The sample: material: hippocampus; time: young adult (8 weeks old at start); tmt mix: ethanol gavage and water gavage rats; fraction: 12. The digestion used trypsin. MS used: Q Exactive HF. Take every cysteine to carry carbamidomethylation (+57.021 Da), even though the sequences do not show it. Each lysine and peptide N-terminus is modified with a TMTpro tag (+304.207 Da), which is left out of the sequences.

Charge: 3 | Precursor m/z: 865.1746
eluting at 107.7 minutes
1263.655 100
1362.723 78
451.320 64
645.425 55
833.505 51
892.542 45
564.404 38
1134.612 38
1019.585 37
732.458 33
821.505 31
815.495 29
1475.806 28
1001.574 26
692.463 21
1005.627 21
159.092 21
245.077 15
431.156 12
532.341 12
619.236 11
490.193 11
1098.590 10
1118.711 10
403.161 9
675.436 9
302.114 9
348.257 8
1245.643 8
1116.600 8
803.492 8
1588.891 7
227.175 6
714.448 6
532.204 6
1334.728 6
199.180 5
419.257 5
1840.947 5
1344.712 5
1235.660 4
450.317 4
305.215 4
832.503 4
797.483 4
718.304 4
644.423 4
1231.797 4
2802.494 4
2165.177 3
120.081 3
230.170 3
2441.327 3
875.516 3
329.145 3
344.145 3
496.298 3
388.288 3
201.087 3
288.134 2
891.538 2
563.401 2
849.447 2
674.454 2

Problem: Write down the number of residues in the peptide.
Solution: Residues: 17.

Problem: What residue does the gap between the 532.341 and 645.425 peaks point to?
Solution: gap=113.084; residue=leucine or isoleucine (L/I); residue mass=113.084

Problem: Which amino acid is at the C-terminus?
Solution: It is lysine (K).

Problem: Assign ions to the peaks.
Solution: 159.092 = immonium W; 199.180 = int LL-CO; 201.087 = int AE; 227.175 = int LL; 245.077 = int DE; 288.134 = int TW; 302.114 = int WD; 305.215 = tag ion; 329.145 = int AEQ; 344.145 = int DEV; 403.161 = int TWD; 419.257 = b1; 431.156 = int WDE; 451.320 = y1; 490.193 = int STWD; 532.204 = int TWDE; 532.341 = b2; 564.404 = y2; 645.425 = b3; 674.454 = y3-H2O; 675.436 = y3-NH3; 692.463 = y3; 714.448 = b4-H2O; 732.458 = b4; 803.492 = y4-H2O; 815.495 = b5-H2O; 821.505 = y4; 833.505 = b5; 875.516 = y5-NH3; 892.542 = y5; 1001.574 = b6-H2O; 1005.627 = y6; 1019.585 = b6; 1116.600 = b7-H2O; 1118.711 = y7; 1134.612 = b7; 1231.797 = y8; 1235.660 = a8; 1245.643 = b8-H2O; 1263.655 = b8; 1334.728 = a9; 1344.712 = b9-H2O; 1362.723 = b9; 1475.806 = b10; 1588.891 = b11

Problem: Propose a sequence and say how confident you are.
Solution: NLLSTWDEVILIAEQLK (prob. 99%)